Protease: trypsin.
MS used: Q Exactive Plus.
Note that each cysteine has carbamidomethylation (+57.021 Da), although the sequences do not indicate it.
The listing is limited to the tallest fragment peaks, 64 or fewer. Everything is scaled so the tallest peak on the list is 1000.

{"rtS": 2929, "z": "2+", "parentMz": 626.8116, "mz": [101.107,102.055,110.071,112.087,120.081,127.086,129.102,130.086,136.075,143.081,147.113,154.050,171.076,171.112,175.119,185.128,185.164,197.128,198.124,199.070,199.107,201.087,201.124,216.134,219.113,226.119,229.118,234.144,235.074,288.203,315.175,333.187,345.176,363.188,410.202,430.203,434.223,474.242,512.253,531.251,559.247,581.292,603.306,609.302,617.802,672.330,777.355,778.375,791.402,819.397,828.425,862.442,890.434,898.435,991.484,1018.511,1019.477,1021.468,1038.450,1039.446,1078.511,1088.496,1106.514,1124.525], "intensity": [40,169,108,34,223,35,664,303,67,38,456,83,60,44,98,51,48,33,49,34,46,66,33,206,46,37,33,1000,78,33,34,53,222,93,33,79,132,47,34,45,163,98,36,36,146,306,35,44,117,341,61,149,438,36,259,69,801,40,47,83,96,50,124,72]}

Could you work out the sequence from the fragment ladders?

The neutral mass is 1251.609 Da for the 2+ precursor at m/z 626.8116.

Beginning at water plus a proton (19.018), read the y ions from the C-terminus:
y1 147.113: +128.095 = K
y2 234.144: +87.031 = S
y3 363.188: +129.044 = a mass that would fit E
y4 434.223: +71.035 = A
y5 581.292: +147.069 = F
Last y ion to MH+: 671.32 = a stretch that the mass alone does not identify

b ions: N-terminus first, starting mass one proton (1.007):
b? 315.175: +314.168 = a gap, perhaps K + W
b? 430.203: +115.028 = D
b? 559.247: +129.044 = E
b? 672.330: +113.083 = L/I
b? 819.397: +147.067 = F
b? 890.434: +71.037 = A
b? 1019.477: +129.043 = a mass that would fit E
b? 1106.514: +87.037 = S
The gap from the last b ion to the whole peptide (MH+, less water) is 128.09, which corresponds to K

That gives [314.168 Da]DELFA[129.043 Da]SK; these steps do not settle the rest. L is written for L/I.

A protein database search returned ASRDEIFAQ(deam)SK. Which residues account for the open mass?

The gap of 314.168 is ASR, calculated 314.170.
The gap of 129.043 is Q(deam), calculated 129.043.
Whole peptide: calculated 1251.610 Da, measured 1251.609.

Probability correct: 0.99
Ion assignments: y2 234.14, b9 1019.48, y1-H2O 129.10, y1 147.11, b8 890.43, b7 819.40, b6 672.33, y1-NH3 130.09, a9 991.48, imm F 120.08, y3-H2O 345.18, y2-H2O 216.13, imm E 102.06, b5 559.25, a8 862.44, prec-H2O²⁺ 617.80, y4 434.22, b10 1106.51, a7 791.40, y5 581.29, a10 1078.51, y3 363.19, b4 430.20, internal-AQ(deam) 201.09, b10-H2O 1088.50, internal-FA 219.11, a5 531.25, imm K 101.11, b3 315.18, imm R-NH3 112.09, b7²⁺ 410.20